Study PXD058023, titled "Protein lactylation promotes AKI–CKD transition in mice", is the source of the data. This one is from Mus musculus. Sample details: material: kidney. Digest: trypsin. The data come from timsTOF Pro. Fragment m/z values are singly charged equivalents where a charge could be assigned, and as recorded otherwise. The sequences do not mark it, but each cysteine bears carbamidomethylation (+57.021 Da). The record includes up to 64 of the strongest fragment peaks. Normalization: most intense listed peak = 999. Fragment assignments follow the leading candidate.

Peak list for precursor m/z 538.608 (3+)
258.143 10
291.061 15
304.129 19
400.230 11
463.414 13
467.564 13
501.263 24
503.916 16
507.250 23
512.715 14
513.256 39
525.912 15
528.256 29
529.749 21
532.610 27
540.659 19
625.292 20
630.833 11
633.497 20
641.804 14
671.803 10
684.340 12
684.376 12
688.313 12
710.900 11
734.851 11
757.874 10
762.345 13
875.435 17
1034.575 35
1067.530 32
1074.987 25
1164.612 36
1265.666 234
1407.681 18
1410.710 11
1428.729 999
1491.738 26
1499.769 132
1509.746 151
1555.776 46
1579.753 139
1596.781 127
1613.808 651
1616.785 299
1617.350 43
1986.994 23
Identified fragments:
  1164.612 y9
  1265.666 y10 +T
  1428.729 y11 +Y
  1499.769 y12 +A
  258.143 y2-H2O
  1410.710 y11-H2O
  532.610 p-H2O^3
  1613.808 p
Peptide call: NAYTMVLHK(hib)HGEK (25%); or NAYTMVLHKHGEK(hib) (5%); or none of these (70%)